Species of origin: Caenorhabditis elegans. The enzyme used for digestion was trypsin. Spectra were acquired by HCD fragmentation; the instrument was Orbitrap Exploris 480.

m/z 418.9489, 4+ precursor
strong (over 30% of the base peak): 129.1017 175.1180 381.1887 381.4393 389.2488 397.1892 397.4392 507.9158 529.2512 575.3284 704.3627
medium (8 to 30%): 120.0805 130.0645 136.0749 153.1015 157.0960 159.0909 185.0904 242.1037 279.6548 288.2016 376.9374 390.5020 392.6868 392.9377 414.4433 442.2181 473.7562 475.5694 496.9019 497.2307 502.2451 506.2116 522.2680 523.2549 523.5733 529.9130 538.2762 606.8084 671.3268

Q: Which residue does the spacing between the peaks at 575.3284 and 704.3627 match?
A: The residue matching the gap of 129.0343 is glutamate (E), residue mass 129.0426.

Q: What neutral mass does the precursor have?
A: First m/z − 1.00728, then × 4: 1671.766 Da.

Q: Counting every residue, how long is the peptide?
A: Residues: 13.

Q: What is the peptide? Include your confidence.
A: SPM[Oxidation]EHENKEWTLR
Match probability: 99%

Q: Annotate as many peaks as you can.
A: {"175.12": "y1", "288.20": "y2", "389.25": "y3", "575.33": "y4", "704.36": "y5", "473.76": "y7(2+)", "538.28": "y8(2+)", "606.81": "y9(2+)", "671.33": "y10(2+)", "496.90": "y11(3+)", "529.25": "y12(3+)", "397.19": "y12(4+)", "185.09": "b2", "279.65": "y4-NH3(2+)", "157.10": "a2", "414.44": "p-H2O(4+)", "159.09": "W immonium", "397.44": "y12(4+) 13C"}